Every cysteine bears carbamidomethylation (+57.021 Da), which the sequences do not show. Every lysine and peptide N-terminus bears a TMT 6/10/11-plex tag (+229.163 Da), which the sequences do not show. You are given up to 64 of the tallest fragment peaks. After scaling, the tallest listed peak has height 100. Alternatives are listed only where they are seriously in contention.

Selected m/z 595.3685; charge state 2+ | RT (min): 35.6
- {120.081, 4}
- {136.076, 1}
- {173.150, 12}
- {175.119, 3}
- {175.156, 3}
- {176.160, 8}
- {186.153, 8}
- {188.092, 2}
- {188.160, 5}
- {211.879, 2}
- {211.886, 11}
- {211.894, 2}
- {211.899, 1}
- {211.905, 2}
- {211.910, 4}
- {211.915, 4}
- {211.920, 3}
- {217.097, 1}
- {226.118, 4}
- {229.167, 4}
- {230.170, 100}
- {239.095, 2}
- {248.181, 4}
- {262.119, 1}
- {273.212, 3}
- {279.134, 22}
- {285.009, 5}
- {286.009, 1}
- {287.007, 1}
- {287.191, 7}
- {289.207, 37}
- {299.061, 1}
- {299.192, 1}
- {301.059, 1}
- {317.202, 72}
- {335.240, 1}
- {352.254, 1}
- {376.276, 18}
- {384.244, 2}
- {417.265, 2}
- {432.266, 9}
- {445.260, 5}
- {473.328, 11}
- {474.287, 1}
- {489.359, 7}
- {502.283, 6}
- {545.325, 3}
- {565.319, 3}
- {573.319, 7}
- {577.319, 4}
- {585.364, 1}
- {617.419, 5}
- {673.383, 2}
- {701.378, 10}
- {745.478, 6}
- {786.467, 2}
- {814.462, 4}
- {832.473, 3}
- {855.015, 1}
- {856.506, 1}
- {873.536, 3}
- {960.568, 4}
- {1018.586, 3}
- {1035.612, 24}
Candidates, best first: {"SQGAQLK": "99%"}
Modified residues: only the fixed ones; Error: -0.6 ppm; Share of listed intensity explained: 59%; Cleavages seen: 6 of 6; Neutral mass: 1188.722 Da
Explained peaks:
230.170: cleaved tag
317.202: b1
289.207: a1
376.276: y1
701.378: b5
573.319: b4
489.359: y2
745.478: y5
502.283: b3
617.419: y3
445.260: b2
814.462: b6
873.536: y6
545.325: a4
417.265: a2
786.467: a6
673.383: a5
856.506: y6-NH3
474.287: a3

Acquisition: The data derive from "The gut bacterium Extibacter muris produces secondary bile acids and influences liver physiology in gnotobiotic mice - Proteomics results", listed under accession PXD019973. Organism: Mus musculus. Conditions of this sample: material: liver. Proteins were cut into peptides with trypsin. Spectrometer: Q Exactive HF.